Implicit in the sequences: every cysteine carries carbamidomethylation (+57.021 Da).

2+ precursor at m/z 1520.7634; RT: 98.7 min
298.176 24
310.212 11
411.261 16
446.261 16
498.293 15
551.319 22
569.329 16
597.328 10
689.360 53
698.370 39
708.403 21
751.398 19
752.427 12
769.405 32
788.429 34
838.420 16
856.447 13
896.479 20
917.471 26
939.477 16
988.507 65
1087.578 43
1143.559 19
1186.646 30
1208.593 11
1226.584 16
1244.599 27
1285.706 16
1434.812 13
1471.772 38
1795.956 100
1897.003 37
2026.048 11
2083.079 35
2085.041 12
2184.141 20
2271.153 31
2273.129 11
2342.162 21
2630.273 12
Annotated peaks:
  446.261 y4
  689.360 y6
  788.429 y7
  917.471 y8
  988.507 y9
  1087.578 y10
  1186.646 y11
  1285.706 y12
  1471.772 y14
  1795.956 y17
  1897.003 y18
  2026.048 y19
  2083.079 y20
  2271.153 y22
  298.176 b3
  411.261 b4
  498.293 b5
  569.329 b6
  698.370 b7
  769.405 b8
  856.447 b9
  1143.559 b12
  1244.599 b13
  551.319 b6-H2O
  751.398 b8-H2O
  939.477 b10-H2O
  1226.584 b13-H2O
  310.212 internal PVL
  597.328 internal PVLSAE
Peptide: TPVLSAEASTGETPNLGEVVVAEVGWDALK isolated at M+1 0.90
Mods: none
Formula: C134H215N33O47
Share of listed intensity explained: 83%
Bond coverage: 20 of 29
Protein match: Tenascin (TNC, P24821)
Position in protein: 1153-1182
Protein's organism: Homo sapiens
Residues whose order the peaks leave open: T1-V3, P14-L16, G17-E18, G25-W26, D27-K30

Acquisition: Sample organism: Homo sapiens. Conditions of this sample: material: lung tissue; clinical group: lung adenocarcinoma tumor; method: nanoLC-MS/MS, Q Exactive Plus, data-dependent, label-free. Cleaved with trypsin. Fragmented using HCD.